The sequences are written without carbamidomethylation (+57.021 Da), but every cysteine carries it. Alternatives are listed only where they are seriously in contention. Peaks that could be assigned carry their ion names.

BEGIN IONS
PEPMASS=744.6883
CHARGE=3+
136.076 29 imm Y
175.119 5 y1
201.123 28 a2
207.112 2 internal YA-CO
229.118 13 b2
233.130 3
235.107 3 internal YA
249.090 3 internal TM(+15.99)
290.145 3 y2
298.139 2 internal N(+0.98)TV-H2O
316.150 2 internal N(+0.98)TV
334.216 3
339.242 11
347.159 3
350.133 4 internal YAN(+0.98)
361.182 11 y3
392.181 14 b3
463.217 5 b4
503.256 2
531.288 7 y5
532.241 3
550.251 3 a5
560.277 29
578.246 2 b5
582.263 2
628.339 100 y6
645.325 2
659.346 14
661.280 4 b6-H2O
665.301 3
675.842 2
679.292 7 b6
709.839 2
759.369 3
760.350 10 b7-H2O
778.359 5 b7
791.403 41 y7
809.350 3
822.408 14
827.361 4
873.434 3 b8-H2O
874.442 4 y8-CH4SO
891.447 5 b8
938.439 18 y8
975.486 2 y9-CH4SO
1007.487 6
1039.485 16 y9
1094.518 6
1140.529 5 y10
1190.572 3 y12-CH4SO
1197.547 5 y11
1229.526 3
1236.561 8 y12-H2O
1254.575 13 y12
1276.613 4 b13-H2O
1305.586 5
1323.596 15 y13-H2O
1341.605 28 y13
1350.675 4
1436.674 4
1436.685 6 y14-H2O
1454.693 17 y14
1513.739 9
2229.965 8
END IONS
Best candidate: DLYAN(+0.98)TVLSGGTTM(+15.99)YPGIADR (possible) or DLYAN(+0.98)TVLSGGTTM(+15.99)YPGLADR (possible)

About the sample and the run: Species sampled: Mus musculus. The sample: material: CD4+ effector T cells; extract: Strep-Tactin affinity purification of PD-1 complexes. The protein sample was treated with trypsin for digestion. The data come from Orbitrap Fusion Lumos. The peak lists were processed by MaxQuant, which moves fragments of known charge to their 1+ m/z.